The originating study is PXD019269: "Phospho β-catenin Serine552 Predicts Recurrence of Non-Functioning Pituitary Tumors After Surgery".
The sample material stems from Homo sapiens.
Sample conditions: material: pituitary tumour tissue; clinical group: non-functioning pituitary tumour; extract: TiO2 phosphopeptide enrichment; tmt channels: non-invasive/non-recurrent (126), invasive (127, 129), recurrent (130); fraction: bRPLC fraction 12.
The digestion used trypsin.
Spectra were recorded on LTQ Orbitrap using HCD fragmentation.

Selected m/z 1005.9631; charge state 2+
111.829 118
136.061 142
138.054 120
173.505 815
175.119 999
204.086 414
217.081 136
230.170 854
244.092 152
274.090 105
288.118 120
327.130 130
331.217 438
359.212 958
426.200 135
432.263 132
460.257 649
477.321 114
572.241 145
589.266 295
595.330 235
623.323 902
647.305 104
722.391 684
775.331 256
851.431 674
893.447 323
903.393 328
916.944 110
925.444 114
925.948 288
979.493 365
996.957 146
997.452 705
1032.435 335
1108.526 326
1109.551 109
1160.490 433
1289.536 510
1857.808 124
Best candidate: (tmt)-ETYVEQEQGENANDR - 99%
Mods: a TMT 6/10/11-plex tag on the N-terminus | Chemical formula: C79[13C]4H128N23[15N]O34 | Calculated monoisotopic mass: 2009.9129 Da | Precursor mass error: -0.6 ppm | Matched intensity: 75% | Bond coverage: 10 of 14 | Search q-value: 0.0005
Identified fragments:
111.829 118 ?
136.061 142 ?
138.054 120 ?
173.505 815 ?
175.119 999 y1
204.086 414 ?
217.081 136 ?
230.170 854 tag ion
244.092 152 EN internal
274.090 105 ?
288.118 120 ?
327.130 130 ?
331.217 438 a1
359.212 958 b1
426.200 135 ?
432.263 132 a2
460.257 649 b2
477.321 114 ?
572.241 145 y5-NH3
589.266 295 y5
595.330 235 a3
623.323 902 b3
647.305 104 ?
722.391 684 b4
775.331 256 y7
851.431 674 b5
893.447 323 ?
903.393 328 y8
916.944 110 ?
925.444 114 ?
925.948 288 ?
979.493 365 b6
996.957 146 precursor-H2O++
997.452 705 precursor-NH3++
1032.435 335 y9
1108.526 326 b7
1109.551 109 ?
1160.490 433 y10
1289.536 510 y11
1857.808 124 ?